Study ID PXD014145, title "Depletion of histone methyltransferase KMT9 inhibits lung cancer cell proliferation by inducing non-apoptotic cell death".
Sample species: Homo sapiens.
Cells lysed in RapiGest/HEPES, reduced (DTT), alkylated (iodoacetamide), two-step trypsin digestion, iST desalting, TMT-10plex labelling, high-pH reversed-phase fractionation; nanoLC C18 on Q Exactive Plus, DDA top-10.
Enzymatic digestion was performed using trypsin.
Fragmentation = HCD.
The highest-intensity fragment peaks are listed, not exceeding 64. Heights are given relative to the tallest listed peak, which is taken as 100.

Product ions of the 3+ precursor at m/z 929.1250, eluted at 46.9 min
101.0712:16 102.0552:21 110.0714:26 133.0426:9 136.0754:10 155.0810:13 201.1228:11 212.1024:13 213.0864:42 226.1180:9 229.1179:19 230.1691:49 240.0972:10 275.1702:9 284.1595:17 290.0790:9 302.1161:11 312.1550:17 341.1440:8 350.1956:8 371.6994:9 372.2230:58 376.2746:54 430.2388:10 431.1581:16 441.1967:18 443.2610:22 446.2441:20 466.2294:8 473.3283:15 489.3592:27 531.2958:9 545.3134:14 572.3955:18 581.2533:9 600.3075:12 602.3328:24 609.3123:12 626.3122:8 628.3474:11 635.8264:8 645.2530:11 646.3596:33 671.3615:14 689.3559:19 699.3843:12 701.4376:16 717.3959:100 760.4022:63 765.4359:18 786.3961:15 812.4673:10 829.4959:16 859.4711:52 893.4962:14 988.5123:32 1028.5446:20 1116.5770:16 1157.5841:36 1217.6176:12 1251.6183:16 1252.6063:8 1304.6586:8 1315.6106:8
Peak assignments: y1 +K(tmt) 376.2746, y2 +L 489.3592, y4 +EM(ox) 765.4359, y5 +Q 893.4962, b3 +(tmt)-ATE 531.2958, b4 +A 602.3328, b6 +SA 760.4022, b7 +V 859.4711, b8 +E 988.5123, b9 +Q 1116.5770, b10 +T 1217.6176, y3-CH4SO 572.3955, y4-CH4SO 701.4376, y5-CH4SO 829.4959, immonium Q 101.0712, immonium E 102.0552, immonium C(cam) 133.0426, intact tag 230.1691
Hits: {"(tmt)-ATEASAVEQTAESC(cam)EVQEM(ox)LK(tmt)": "confident, 99%"}
Formula: C109[13C]8H195N27[15N]2O44S2; Error: -1.1 ppm; Matched intensity: 37%; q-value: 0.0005; Source protein: Cytospin-B (SPECC1, Q5M775); Observed mass: 2784.353 Da